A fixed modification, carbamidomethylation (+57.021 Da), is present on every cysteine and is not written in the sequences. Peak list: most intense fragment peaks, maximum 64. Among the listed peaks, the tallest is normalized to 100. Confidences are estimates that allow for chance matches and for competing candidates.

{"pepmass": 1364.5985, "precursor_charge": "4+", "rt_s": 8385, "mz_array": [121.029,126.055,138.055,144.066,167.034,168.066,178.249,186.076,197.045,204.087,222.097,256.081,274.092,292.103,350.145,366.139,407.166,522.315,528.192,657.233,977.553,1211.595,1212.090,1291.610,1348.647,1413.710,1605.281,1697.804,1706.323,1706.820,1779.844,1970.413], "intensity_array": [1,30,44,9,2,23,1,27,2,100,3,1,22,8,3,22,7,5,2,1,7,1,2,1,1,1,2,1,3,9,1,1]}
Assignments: nothing assigned
ID: not identified

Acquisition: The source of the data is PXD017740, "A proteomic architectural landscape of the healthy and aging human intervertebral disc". The sample analysed here came from Homo sapiens. Experimental condition: material: intervertebral disc; extract: 4M guanidine hydrochloride extract, tryptic peptides; fraction: high pH reversed-phase fraction 2. The protein sample was treated with trypsin for digestion. Measured on Orbitrap Fusion Lumos (HCD).